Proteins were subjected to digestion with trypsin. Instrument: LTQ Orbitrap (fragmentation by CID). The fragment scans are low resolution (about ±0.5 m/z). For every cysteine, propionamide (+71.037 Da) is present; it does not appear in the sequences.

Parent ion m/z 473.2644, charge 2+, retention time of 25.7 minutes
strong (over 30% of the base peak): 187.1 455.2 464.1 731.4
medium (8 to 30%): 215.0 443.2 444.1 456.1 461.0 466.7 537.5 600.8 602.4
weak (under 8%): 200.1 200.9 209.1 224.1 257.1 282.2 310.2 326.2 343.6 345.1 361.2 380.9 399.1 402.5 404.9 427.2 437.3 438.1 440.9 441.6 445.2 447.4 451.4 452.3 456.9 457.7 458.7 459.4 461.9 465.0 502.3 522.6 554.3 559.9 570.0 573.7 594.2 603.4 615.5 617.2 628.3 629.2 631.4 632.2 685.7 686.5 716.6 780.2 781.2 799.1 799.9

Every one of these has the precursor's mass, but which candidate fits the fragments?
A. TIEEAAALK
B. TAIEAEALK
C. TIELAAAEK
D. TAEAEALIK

Choose A, TIEEAAALK. Matched b and y ions per candidate: 7 for A, 3 for B, 5 for C and 5 for D.

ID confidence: 95%
Fragment annotation:
m/z 731.4: y7
m/z 464.1: precursor-H2O^2+
m/z 187.1: a2
m/z 455.2: b4-H2O
m/z 215.0: b2
m/z 602.4: y6
m/z 456.1: b4-H2O isotope
m/z 326.2: b3-H2O
m/z 603.4: y6 isotope